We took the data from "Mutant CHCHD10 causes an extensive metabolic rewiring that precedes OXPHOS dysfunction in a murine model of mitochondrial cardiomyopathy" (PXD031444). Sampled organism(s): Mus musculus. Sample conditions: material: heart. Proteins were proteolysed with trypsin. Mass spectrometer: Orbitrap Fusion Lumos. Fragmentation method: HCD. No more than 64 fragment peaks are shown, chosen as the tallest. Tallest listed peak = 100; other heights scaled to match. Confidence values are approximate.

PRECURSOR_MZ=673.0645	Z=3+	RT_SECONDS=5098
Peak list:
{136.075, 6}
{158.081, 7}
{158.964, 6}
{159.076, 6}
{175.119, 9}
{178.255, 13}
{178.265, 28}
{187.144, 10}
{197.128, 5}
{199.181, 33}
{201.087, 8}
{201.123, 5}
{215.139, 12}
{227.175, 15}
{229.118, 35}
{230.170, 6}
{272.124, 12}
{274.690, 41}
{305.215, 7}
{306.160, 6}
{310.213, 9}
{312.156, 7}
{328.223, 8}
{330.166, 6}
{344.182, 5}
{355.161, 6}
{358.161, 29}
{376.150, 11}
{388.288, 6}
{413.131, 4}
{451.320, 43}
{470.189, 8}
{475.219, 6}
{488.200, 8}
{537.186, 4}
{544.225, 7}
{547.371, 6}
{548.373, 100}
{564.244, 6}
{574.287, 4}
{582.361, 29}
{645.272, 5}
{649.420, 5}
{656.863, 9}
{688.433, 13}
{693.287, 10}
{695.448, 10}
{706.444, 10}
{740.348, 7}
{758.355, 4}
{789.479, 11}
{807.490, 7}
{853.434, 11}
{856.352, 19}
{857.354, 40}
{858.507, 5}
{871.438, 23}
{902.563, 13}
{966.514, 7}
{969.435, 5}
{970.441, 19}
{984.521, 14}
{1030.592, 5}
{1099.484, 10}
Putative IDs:
  IITLEEGDLILTGTPK[TMTpro], secure
Modifications: a TMTpro tag on K16
Molecular formula: C85[13C]7H158N18[15N]2O29
Source protein: Oxaloacetate tautomerase FAHD1, mitochondrial (Fahd1, Q8R0F8)
Location: 176-191
Organism: Mus musculus
Neutral mass: 2016.172 Da
Assignments:
159.076 → int. TG
187.144 → int. IT-CO
197.128 → int. IT-H2O
199.181 → a2
201.123 → int. DL-CO
215.139 → int. IT
227.175 → b2
229.118 → int. DL
274.690 → y2++
305.215 → cleaved tag
310.213 → b3-H2O
328.223 → b3
344.182 → int. TLE
451.320 → y1
548.373 → y2
649.420 → y3
688.433 → y4-H2O
706.444 → y4
789.479 → y5-H2O
807.490 → y5
853.434 → b8-H2O
871.438 → b8
902.563 → y6-H2O
966.514 → b9-H2O
984.521 → b9